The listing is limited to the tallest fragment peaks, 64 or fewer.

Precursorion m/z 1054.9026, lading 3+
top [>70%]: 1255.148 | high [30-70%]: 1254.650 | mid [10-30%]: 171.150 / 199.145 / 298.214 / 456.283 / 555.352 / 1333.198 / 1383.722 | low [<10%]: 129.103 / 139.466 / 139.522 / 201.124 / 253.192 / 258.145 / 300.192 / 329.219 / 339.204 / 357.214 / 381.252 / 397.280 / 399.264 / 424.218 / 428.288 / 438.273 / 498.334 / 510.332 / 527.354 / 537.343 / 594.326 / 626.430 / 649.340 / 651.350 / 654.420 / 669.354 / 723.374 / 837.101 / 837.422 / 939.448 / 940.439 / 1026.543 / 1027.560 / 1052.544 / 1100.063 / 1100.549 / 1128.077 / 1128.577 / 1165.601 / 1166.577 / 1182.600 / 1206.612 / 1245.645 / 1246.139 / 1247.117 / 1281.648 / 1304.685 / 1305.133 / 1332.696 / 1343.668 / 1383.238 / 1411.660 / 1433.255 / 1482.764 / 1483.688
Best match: VVVVTGVPGVGGTTVTQ(deam)KAMDILSEEGLNYK
Match probability: 50%
Observed mass: 3161.686 Da
Fragment matches:
129.103	y1-H2O
171.150	a2
199.145	b2
201.124	internal VT
258.145	internal Q(deam)K
298.214	b3
300.192	internal VVT
357.214	internal VVTG
397.280	b4
399.264	internal VVVT
424.218	y3
498.334	b5
537.343	b6-H2O
555.352	b6
594.326	y5
626.430	a7
654.420	b7
723.374	y6
939.448	y8
1052.544	y9
1100.063	y20^2+
1128.577	y21^2+
1165.601	y10
1206.612	y23^2+
1246.139	y24-H2O^2+
1255.148	y24^2+
1304.685	y25^2+
1333.198	y26^2+
1383.722	y27^2+
1411.660	y12
1433.255	y28^2+
1482.764	y29^2+

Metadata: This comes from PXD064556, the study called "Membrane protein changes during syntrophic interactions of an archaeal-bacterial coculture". The study's record names Nitratidesulfovibrio vulgaris str. Hildenborough and Methanococcus maripaludis S2. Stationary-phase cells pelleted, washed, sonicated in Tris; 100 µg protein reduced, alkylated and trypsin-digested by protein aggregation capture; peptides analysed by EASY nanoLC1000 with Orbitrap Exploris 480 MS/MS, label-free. Sample details: treatment: monoculture; material: whole cells; medium: CCMA medium, anaerobic, 37 °C; time: stationary phase. Cleaved with trypsin. Note that the data were acquired on Orbitrap Exploris 480 with HCD fragmentation.